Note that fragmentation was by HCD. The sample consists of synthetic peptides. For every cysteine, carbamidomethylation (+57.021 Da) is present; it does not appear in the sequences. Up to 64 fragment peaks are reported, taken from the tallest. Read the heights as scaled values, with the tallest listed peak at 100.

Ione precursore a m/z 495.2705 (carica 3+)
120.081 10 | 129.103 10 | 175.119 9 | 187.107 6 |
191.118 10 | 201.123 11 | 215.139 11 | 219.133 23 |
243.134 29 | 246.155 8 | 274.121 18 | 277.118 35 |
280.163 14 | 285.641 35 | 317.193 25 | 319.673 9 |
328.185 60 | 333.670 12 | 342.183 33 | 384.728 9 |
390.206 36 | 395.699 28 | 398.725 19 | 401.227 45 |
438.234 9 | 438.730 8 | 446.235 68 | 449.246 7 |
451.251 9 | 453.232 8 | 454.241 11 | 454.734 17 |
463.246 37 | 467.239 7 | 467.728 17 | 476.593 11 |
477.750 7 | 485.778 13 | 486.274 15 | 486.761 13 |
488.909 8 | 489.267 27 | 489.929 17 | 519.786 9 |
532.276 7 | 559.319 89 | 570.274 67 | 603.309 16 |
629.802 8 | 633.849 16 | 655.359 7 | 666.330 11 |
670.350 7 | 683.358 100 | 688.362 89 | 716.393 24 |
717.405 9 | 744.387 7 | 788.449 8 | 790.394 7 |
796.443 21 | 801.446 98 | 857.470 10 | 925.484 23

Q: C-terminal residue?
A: The residue is arginine (R).

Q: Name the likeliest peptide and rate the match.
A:
1) QRNNGILEIEAAR 99%

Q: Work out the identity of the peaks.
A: 683.36 (b6), 801.45 (y7), 559.32 (y5), 688.36 (y6), 446.24 (y4), 570.27 (b5), 401.23 (y7^2), 463.25 (b8^2), 285.64 (b5^2), 342.18 (b6^2), 243.13 (internal LE), 489.27 (precursor-H2O^3), 317.19 (y3), 925.48 (b8), 796.44 (b7), 398.73 (b7^2), 454.73 (b8-NH3^2), 280.16 (y5^2), 333.67 (b6-NH3^2), 215.14 (internal LE-CO), 666.33 (b6-NH3), 454.24 (b8-H2O^2), 519.79 (b9^2), 175.12 (y1), 246.16 (y2), 670.35 (y6-H2O), 655.36 (a6)